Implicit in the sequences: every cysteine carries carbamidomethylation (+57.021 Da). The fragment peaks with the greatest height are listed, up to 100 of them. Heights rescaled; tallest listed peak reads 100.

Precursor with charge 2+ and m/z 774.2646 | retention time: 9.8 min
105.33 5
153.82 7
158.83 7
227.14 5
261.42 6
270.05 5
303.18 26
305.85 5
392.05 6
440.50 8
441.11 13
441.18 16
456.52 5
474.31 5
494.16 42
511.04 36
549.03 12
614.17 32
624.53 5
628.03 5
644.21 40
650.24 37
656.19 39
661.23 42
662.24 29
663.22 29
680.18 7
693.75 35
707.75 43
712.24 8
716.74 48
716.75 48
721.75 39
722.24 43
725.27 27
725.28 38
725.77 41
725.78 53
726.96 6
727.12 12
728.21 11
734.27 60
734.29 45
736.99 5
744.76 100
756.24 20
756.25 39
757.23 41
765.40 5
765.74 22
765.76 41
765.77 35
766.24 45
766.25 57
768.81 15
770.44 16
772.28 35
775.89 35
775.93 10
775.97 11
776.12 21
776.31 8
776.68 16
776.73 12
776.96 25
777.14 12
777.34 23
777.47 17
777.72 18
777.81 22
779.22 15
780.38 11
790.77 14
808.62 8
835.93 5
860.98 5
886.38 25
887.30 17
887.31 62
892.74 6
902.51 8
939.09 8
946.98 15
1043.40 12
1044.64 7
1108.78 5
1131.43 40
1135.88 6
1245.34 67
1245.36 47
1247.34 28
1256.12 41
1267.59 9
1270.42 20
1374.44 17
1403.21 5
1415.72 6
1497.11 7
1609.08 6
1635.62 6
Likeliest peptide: DEY(ph)RQDY(ph)DAGR
Match probability: 99%
Theoretical neutral mass: 1546.5127 Da | Share of listed intensity explained: 23% | Bonds covered: 5 of 10 | Stretches of unproven order: E2-R4, Y7-D8, A9-R11
Matched peaks: y3 303.18 | b8-H2O^2 614.17 | b4 644.21 | y5 661.23 | y10-H2O^2 707.75 | y10^2 716.75 | prec-H3PO4^2 725.28 | prec-H3PO4^2+i 725.78 | prec-NH3^2 765.76 | prec-NH3^2+i 766.25 | b5 772.28 | b6 887.30 | y8-NH3 1043.40 | b8 1245.36

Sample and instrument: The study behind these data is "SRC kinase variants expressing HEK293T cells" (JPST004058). The biological material was derived from Homo sapiens. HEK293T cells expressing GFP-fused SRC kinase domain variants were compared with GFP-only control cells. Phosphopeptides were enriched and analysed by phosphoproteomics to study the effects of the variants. Sample conditions: strain: HEK293T; material: cell lysate; extract: TiO2 phosphopeptide enrichment. Proteolysis was carried out with trypsin.